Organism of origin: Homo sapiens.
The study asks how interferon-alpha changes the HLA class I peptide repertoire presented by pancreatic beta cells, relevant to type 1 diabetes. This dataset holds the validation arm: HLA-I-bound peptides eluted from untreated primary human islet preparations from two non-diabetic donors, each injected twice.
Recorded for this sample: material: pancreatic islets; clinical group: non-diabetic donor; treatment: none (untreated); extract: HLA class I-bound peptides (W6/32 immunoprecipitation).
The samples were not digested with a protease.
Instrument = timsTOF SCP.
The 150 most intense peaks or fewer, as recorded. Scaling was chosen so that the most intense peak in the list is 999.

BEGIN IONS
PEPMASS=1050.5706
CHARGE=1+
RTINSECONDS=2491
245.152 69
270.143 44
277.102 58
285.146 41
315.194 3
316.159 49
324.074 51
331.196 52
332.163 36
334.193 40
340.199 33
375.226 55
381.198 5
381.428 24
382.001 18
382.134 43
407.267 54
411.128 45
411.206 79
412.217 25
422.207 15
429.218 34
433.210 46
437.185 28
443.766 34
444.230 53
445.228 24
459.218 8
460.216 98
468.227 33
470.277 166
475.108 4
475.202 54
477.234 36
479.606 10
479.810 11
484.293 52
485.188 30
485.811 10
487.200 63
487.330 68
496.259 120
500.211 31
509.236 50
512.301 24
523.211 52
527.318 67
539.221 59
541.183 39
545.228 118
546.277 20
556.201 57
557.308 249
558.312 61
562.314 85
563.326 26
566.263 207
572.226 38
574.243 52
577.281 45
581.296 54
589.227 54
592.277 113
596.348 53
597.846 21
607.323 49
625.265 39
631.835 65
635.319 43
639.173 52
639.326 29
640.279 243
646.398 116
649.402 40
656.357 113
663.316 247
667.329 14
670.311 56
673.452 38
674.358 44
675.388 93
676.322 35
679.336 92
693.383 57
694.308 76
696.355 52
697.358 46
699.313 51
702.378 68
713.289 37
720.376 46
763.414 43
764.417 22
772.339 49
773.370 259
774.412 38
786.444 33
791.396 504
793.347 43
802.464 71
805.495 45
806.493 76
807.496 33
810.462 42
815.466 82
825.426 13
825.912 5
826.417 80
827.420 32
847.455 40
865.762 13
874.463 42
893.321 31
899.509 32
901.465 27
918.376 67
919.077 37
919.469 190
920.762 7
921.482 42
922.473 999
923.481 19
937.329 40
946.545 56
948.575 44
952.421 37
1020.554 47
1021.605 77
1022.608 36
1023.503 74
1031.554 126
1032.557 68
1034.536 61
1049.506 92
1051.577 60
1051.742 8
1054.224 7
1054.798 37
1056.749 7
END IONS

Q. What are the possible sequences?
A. KPPFSYAQL (99%)

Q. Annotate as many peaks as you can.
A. y3 = 331.196, int PFS = 332.163, int PPFS = 429.218, b4 = 470.277, y4-NH3 = 477.234, b5 = 557.308, b5 13C = 558.312, int PFSYA = 566.263, y5 = 581.296, int PPFSY = 592.277, int PPFSYA = 663.316, b6-H2O = 702.378, b6 = 720.376, a7 = 763.414, a7 13C = 764.417, b7 = 791.396, y7 = 825.426, b8-H2O = 901.465, b8 = 919.469, y8 = 922.473, y8 13C = 923.481

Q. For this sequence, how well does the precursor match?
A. Using the theoretical m/z of 1050.5619, one obtains an error of +8.3 ppm.

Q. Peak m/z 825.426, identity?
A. The identity of the m/z 825.426 peak is y7: the last 7 residues (PFSYAQL), charge 1+.

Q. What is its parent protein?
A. Forkhead box protein K1 (FOXK1, P85037), residues 305 to 313.